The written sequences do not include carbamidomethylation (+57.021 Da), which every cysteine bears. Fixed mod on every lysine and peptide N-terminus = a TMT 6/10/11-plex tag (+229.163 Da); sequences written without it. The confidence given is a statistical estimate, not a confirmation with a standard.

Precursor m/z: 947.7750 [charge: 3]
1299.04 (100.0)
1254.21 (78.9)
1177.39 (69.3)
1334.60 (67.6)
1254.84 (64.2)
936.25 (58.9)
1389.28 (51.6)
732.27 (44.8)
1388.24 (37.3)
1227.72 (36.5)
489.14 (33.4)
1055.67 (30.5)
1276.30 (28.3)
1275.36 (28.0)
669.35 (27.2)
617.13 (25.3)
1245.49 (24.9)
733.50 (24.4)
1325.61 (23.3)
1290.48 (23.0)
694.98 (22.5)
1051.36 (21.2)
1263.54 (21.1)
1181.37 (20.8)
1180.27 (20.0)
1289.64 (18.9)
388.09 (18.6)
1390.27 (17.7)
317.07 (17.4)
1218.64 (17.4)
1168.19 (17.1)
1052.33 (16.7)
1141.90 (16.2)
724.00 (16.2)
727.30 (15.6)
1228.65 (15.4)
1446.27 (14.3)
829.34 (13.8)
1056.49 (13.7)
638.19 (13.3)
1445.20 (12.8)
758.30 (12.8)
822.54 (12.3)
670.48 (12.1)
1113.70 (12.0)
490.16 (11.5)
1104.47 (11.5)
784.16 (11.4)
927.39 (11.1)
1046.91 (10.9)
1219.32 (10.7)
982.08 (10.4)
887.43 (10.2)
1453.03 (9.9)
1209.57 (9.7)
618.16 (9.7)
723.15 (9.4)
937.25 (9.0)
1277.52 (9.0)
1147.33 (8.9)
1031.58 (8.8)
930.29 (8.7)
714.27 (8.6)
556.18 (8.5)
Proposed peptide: VLNICSDDELGSEEDGFDGATAAAR (0.99)
PTMs: only the fixed ones
Chemical formula: C114[13C]4H186N31[15N]O47S
Theoretical neutral mass: 2840.2973 Da
Precursor mass error: +2.1 ppm
Intensity explained: 57%
Backbone bonds with an ion: 16 of 24
Specificity: one end was not made by the enzyme
Residues the ladder does not order: V1-N3, S6-E9, G11-E13, G19-A20
Ion assignments: 317.07 [y3]; 388.09 [y4]; 489.14 [y5]; 490.16 [y5 13C]; 556.18 [b3]; 617.13 [y7]; 618.16 [y7 13C]; 669.35 [b4]; 670.48 [b4 13C]; 727.30 [y15(2+)]; 732.27 [y8]; 784.16 [y16(2+)]; 829.34 [b5]; 936.25 [y10]; 937.25 [y10 13C]; 982.08 [b16(2+)]; 1051.36 [y11]; 1052.33 [y11 13C]; 1055.67 [b17(2+)]; 1177.39 [b20(2+)]; 1180.27 [y12]; 1227.72 [b21(2+)]; 1254.21 [b22-18(2+)]; 1275.36 [b9]; 1276.30 [b9 13C]; 1289.64 [b23-18(2+)]; 1299.04 [b23(2+)]; 1334.60 [b24(2+)]

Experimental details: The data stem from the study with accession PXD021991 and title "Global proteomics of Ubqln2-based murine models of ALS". The study covers Homo sapiens and Mus musculus. Proteolysis: trypsin. Fragmented by CID. MS2 resolution: low (0.5 m/z tolerance).